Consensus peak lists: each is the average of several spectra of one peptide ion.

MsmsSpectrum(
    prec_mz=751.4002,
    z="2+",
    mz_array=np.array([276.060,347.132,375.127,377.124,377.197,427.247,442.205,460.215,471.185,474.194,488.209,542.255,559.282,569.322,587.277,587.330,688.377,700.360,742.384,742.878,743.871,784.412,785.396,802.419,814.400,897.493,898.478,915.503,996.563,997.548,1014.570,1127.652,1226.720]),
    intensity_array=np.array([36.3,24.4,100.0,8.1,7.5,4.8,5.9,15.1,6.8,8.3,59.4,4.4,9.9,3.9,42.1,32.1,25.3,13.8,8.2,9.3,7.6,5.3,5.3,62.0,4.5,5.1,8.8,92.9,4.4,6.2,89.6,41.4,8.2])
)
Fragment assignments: 377.197 (y3); 587.330 (y5); 688.377 (y6); 802.419 (y7); 915.503 (y8); 1014.570 (y9); 1127.652 (y10); 1226.720 (y11); 276.060 (b2); 375.127 (b3); 488.209 (b4); 587.277 (b5); 700.360 (b6); 814.400 (b7); 569.322 (y5-H2O); 784.412 (y7-H2O); 785.396 (y7-NH3); 897.493 (y8-H2O); 898.478 (y8-NH3); 996.563 (y9-H2O); 997.548 (y9-NH3); 347.132 (a3); 460.215 (a4); 559.282 (a5); 742.384 (precursor-H2O^2+); 742.878 (precursor-NH3^2+); 427.247 (internal-DVIV)
Match: C(+57.02)DVIVINTPLTEK
Confidence: confident, 99%
Monoisotopic mass: 1500.7858 Da | Bond coverage: 8 of 12

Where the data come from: This one is from Zea mays. Fragmented by CID.